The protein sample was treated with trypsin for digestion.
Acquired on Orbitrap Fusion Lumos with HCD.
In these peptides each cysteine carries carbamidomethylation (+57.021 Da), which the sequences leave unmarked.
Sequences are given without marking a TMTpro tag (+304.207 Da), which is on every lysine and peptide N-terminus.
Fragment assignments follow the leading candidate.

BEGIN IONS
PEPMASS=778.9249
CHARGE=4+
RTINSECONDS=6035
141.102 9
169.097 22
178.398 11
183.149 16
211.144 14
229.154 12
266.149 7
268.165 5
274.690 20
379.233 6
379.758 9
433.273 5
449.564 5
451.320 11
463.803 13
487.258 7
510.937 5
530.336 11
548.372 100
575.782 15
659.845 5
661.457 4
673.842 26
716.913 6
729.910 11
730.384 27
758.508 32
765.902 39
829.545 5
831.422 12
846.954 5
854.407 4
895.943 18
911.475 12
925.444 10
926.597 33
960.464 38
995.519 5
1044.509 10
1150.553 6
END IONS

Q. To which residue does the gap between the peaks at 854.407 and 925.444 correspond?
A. Measured gap 71.037 versus residue mass 71.037: a match to alanine (A).

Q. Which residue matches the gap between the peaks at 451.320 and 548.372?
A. Peak-to-peak difference 97.052; matches proline (P), residue mass 97.053.

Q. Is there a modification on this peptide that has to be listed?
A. Yes, the peptide is modified: phosphorylation on S2.

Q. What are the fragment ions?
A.
451.320: y1
548.372: y2
274.690: y2²⁺
661.457: y3
758.508: y4
379.758: y4²⁺
829.545: y5
926.597: y6
463.803: y6²⁺
854.407: b4
925.444: b5
1150.553: b7
575.782: b7²⁺
673.842: b9²⁺
730.384: b10²⁺
765.902: b11²⁺
831.422: b12²⁺
895.943: b13²⁺
960.464: b14²⁺
1044.509: b16²⁺
530.336: b2-H3PO4
716.913: b11-H3PO4²⁺
846.954: b13-H3PO4²⁺
911.475: b14-H3PO4²⁺
995.519: b16-H3PO4²⁺
141.102: int. AP-CO
169.097: int. AP
183.149: int. PL-CO
211.144: int. PL
266.149: int. PAP
268.165: int. PAV
379.233: int. PAPL

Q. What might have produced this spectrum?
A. RS[Phospho]PEAPQPVIAMEEPAVPAPLPK, 0.99

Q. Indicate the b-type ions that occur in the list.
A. b4, b5, b7, b9, b10, b11, b12, b13, b14 and b16.

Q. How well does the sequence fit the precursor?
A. Using the theoretical m/z of 778.9245, one obtains an error of +0.5 ppm.

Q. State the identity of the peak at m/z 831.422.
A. The peak at m/z 831.422 is assigned to b12²⁺, which represents the first 12 residues (RSPEAPQPVIAM), charge 2+.